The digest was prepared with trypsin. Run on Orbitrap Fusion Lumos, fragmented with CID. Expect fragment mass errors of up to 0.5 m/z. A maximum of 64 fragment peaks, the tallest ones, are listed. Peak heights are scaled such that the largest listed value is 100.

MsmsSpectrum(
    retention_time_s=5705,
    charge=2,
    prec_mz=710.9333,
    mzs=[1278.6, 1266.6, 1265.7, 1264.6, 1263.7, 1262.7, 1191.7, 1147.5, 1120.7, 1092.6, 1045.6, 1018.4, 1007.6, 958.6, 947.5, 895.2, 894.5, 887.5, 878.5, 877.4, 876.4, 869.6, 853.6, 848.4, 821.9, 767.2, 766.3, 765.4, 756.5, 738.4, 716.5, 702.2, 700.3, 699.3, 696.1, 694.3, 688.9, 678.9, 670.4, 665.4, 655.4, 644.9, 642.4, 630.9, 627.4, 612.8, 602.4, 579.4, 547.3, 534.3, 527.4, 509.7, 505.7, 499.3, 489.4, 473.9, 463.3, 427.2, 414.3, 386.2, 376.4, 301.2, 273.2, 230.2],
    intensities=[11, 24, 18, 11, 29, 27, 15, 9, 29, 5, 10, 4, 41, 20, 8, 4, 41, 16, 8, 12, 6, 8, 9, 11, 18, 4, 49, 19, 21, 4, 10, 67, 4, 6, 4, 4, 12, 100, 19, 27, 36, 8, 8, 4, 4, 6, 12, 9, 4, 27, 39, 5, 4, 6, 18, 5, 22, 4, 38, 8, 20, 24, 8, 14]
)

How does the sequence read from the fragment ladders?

For precursor m/z 710.9333 and charge 2+: neutral mass 1419.852 Da.

y ions in order from the C-terminus, measured from water plus a proton (19.018):
y1 376.4: +357.4 = K(+229.16)
y2 463.3: +86.9 = S
y3 534.3: +71.0 = A
y4 665.4: +131.1 = M
y5 766.3: +100.9 = T
y6 894.5: +128.2 = Q
y7 1007.6: +113.1 = L/I
y8 1120.7: +113.1 = L/I
From the last y ion to the intact peptide (MH+): 300.2 = A with the terminal +229.16

From a start of one proton (1.007), the b ions read from the N-terminal end:
b1 301.2: +300.2 = A with the terminal +229.16
b2 414.3: +113.1 = L/I
b3 527.4: +113.1 = L/I
b4 655.4: +128.0 = Q
b5 756.5: +101.1 = T
b6 887.5: +131.0 = M
b7 958.6: +71.1 = A
b8 1045.6: +87.0 = S
MH+ minus water minus the last b ion: 357.2 = K(+229.16)

It matches [+229.1629]-ALLQTMASK[+229.1629], which is 1419.853 Da by calculation. The steps do not tell L from I, so the letters chosen there are not shown by the ladders.

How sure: high, 99%
Identified fragments:
m/z 376.4: y1
m/z 463.3: y2
m/z 534.3: y3
m/z 665.4: y4
m/z 766.3: y5
m/z 894.5: y6
m/z 1007.6: y7
m/z 1120.7: y8
m/z 301.2: b1
m/z 414.3: b2
m/z 527.4: b3
m/z 655.4: b4
m/z 756.5: b5
m/z 887.5: b6
m/z 958.6: b7
m/z 1045.6: b8
m/z 876.4: y6-H2O
m/z 877.4: y6-NH3
m/z 738.4: b5-H2O
m/z 869.6: b6-H2O
m/z 273.2: a1
m/z 386.2: a2
m/z 499.3: a3
m/z 627.4: a4
m/z 702.2: precursor-H2O++
m/z 767.2: y5 isotope
m/z 878.5: y6-NH3 isotope